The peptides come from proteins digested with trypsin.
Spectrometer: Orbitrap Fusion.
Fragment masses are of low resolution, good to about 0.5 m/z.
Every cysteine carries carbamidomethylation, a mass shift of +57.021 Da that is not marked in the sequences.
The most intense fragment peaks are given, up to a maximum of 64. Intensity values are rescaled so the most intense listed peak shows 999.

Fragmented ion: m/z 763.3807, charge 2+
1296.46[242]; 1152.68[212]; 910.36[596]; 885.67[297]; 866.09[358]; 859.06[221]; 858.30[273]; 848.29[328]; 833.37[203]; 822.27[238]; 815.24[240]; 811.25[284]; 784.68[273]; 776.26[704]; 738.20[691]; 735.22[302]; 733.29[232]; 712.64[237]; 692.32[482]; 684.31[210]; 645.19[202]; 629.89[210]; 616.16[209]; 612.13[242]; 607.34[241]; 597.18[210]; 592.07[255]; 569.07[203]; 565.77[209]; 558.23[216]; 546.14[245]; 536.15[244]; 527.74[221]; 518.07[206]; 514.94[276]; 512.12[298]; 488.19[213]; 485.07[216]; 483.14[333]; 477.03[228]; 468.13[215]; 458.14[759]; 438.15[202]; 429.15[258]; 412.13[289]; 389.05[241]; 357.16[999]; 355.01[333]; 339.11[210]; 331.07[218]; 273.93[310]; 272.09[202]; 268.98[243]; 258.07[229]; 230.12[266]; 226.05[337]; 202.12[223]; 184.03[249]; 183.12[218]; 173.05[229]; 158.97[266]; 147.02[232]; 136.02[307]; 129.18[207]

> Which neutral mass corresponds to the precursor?
The value is 1524.747 Da, the product of (m/z − 1.00728) and 2.

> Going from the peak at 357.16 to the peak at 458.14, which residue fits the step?
Here the gap is 100.98, a match for threonine (T) with its residue mass of 101.05.

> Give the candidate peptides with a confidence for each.
NDTGDIFASFTPIK (confidence 99%)

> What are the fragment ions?
- y_1, 147.02
- y_3, 357.16
- y_4, 458.14
- y_6, 692.32
- y_8, 910.36
- y_12, 1296.46
- b_2, 230.12
- b_3, 331.07
- b_6, 616.16
- y_1-H2O, 129.18
- y_3-H2O, 339.11
- b_5-H2O, 485.07
- a_2, 202.12

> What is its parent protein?
FAD dependent oxidoreductase (Tery_0494, Q118X4), residues 231 to 244.

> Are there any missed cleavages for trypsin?
Zero missed sites.

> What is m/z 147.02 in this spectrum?
m/z 147.02 is due to y_1, that is, the last residue (K), charge 1+.